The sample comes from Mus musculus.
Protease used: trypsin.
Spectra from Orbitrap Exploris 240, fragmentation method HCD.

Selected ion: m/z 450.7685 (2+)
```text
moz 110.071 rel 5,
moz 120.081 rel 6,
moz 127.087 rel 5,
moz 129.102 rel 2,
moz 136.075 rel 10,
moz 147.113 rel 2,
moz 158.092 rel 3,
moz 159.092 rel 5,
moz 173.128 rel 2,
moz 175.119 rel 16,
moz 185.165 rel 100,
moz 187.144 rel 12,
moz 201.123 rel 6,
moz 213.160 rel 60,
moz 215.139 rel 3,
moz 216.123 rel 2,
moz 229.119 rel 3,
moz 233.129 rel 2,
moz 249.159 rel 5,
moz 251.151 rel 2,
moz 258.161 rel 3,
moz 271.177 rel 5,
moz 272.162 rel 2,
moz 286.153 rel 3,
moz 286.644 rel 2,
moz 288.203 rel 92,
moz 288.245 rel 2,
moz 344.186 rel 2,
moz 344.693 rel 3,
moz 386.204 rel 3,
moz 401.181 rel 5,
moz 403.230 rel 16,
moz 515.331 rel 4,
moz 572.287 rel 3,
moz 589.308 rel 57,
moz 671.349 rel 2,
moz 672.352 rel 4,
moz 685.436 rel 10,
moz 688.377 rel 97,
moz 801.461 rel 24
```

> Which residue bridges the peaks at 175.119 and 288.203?
For a gap of 113.084, the match is leucine or isoleucine (L/I), with residue mass 113.084.

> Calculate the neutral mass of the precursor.
That works out to 899.522 Da: (m/z − 1.00728) × 2.

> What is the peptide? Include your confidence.
- VLVWDLR (99%)

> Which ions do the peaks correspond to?
m/z 158.092: y1-NH3
m/z 159.092: immonium W
m/z 175.119: y1
m/z 185.165: a2
m/z 201.123: int(DL-CO)
m/z 213.160: b2
m/z 229.119: int(DL)
m/z 271.177: y2-NH3
m/z 286.153: y4-H2O++
m/z 286.644: y4-NH3++
m/z 288.203: y2
m/z 344.693: y5++
m/z 386.204: y3-NH3
m/z 401.181: int(VWD)
m/z 403.230: y3
m/z 572.287: y4-NH3
m/z 589.308: y4
m/z 671.349: y5-NH3
m/z 688.377: y5
m/z 801.461: y6